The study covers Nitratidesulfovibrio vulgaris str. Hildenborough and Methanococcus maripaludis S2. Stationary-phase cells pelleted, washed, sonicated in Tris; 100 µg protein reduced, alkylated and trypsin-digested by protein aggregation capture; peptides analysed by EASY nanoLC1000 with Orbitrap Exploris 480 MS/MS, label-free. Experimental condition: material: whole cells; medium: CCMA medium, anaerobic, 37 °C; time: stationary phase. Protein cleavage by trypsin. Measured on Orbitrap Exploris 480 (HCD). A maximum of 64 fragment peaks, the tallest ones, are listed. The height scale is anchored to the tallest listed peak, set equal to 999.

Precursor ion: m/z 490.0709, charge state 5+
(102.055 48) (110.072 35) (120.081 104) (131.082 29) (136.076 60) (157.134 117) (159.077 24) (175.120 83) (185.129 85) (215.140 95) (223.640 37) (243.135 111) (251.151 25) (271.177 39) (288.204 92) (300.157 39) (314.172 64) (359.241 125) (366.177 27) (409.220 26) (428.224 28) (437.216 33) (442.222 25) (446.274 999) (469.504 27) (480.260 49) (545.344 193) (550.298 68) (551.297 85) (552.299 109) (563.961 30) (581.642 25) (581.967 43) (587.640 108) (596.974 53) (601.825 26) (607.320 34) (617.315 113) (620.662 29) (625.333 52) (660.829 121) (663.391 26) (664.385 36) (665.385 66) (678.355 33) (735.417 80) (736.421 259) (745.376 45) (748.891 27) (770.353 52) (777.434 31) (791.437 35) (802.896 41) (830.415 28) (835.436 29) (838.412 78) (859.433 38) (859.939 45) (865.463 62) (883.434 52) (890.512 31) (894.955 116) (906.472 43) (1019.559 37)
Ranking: {"LADIHLQVEPHKDYELVSALR": "very strong, 99%"}
Mods: none
Formula: C110H176N30O33
Explained intensity: 53%
Backbone bonds with an ion: 14 of 20
From protein: Tungsten-containing formylmethanofuran dehydrogenase 2 subunit B (fwdB, Q6LWL8)
Protein positions: 197-217
Taxon: Methanococcus maripaludis
Measured neutral mass: 2445.318 Da
Peak assignments: 102.055 immonium E, 110.072 immonium H, 131.082 int SA-CO, 136.076 immonium Y, 157.134 a2, 159.077 int SA, 175.120 y1, 185.129 b2, 223.640 y4++, 251.151 int IH, 271.177 y2-NH3, 288.204 y2, 300.157 b3, 359.241 y3, 366.177 int DIH, 437.216 int ADIH, 446.274 y4, 545.344 y5, 550.298 b5, 596.974 b15+++, 663.391 b6, 748.891 b13++, 770.353 int PHKDYE, 791.437 b7, 890.512 b8, 894.955 b15++, 1019.559 b9
Another precursor seems to contribute: LEALAAFSR, charge 2, m/z 489.28; its peaks: 243.135 b2, 314.172 b3, 409.220 y3, 480.260 y4, 551.297 y5, 664.385 y6, 735.417 y7